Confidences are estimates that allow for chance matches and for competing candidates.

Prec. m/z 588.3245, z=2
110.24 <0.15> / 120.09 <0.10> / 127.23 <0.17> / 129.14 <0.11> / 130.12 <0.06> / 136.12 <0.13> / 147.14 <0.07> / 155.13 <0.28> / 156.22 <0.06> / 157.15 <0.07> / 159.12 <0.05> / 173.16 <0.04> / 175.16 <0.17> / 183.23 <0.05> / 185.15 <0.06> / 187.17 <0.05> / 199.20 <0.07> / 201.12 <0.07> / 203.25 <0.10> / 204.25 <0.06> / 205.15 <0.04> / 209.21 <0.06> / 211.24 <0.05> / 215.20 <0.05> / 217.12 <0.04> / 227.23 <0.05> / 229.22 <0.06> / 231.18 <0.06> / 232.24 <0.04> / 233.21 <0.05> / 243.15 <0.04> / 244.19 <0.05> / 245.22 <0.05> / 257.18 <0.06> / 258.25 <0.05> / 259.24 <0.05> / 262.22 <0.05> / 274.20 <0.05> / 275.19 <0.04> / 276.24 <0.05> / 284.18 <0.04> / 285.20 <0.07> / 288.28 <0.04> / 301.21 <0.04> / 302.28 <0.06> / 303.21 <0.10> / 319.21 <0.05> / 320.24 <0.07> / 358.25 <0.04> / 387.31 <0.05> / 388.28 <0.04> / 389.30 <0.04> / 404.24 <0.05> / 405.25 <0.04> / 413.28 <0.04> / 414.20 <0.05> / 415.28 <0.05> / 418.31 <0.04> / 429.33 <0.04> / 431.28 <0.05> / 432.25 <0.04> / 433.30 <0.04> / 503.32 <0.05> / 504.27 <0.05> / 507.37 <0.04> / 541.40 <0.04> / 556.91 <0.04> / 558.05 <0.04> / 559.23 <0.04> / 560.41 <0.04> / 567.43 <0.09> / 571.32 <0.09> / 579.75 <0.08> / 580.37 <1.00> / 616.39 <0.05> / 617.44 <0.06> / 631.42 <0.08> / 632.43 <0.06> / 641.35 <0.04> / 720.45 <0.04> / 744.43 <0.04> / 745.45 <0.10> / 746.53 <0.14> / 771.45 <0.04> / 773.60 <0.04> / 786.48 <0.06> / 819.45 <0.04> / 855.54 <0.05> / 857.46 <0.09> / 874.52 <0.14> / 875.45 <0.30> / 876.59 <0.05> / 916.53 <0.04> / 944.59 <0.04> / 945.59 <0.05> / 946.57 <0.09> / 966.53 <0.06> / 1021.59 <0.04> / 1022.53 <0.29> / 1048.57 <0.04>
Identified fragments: [(175.16, "y1"), (276.24, "y2"), (404.24, "y3"), (503.32, "y4"), (616.39, "y5"), (745.45, "y6"), (874.52, "y7"), (1021.59, "y8"), (155.13, "b1"), (302.28, "b2"), (431.28, "b3"), (560.41, "b4"), (157.15, "y1-H2O"), (857.46, "y7-NH3"), (284.18, "b2-H2O"), (285.20, "b2-NH3"), (413.28, "b3-H2O"), (414.20, "b3-NH3"), (127.23, "a1"), (274.20, "a2"), (120.09, "F immonium")]
Suggested sequence: [+26.0157]-KFEELVQTR
Est. probability: 0.85
Lower-ranked matches: other 0.15
PTMs: an acetaldehyde adduct on the N-terminus
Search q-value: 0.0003
Order taken from the database: none

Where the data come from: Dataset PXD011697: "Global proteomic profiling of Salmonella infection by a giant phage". The sample was prepared from Salmonella phage SPN3US. Sample details: material: cells; medium: M9CA medium with glucose. enzyme=trypsin. The spectra were recorded on Orbitrap Fusion Lumos. Low-resolution MS/MS; allow 0.5 m/z on fragment masses.